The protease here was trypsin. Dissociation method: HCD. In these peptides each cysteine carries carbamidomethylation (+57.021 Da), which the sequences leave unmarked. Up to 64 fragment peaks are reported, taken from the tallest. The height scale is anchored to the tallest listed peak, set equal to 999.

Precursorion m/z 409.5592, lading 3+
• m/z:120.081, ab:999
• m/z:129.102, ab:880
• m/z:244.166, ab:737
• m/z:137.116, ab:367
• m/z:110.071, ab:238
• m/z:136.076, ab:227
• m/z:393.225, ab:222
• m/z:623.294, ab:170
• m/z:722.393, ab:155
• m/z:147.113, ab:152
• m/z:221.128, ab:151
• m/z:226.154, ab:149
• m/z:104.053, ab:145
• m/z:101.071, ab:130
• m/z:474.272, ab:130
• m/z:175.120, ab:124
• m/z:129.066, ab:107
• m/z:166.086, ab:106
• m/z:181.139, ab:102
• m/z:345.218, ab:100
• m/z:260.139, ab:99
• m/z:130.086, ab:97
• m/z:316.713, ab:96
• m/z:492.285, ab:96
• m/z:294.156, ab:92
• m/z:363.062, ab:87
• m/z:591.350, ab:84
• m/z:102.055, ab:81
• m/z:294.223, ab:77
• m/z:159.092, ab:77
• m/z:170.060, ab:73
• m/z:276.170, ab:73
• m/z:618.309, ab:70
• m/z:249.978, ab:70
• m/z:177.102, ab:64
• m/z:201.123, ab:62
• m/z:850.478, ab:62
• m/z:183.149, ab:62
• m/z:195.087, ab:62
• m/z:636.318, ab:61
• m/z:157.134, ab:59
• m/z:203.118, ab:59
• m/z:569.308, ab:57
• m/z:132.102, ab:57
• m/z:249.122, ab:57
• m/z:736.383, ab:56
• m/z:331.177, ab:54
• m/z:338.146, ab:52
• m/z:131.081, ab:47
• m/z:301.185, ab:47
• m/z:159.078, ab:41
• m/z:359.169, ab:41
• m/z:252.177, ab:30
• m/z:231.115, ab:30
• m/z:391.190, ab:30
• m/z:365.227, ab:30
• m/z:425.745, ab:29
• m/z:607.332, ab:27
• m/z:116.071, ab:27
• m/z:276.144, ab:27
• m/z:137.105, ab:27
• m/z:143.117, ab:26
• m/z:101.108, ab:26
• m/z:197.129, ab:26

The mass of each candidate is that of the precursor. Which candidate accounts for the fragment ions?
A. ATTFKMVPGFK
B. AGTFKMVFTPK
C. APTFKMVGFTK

Choice B (AGTFKMVFTPK). b and y ions matched to peaks: 1 for A, 10 for B and 1 for C.

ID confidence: 0.99
Peak assignments: {"147.11": "y1", "244.17": "y2", "345.22": "y3", "492.29": "y4", "591.35": "y5", "722.39": "y6", "850.48": "y7", "425.75": "y7^2", "129.07": "b2", "636.32": "b6", "129.10": "y1-H2O", "130.09": "y1-NH3", "226.15": "y2-H2O", "474.27": "y4-H2O", "569.31": "y10-H2O^2", "359.17": "b4-H2O", "618.31": "b6-H2O", "101.07": "a2", "131.08": "internal-GT-CO", "159.08": "internal-GT", "221.13": "internal-TF-CO", "231.12": "internal-MV", "249.12": "internal-TF", "276.17": "internal-FK", "101.11": "immonium K", "104.05": "immonium M", "120.08": "immonium F"}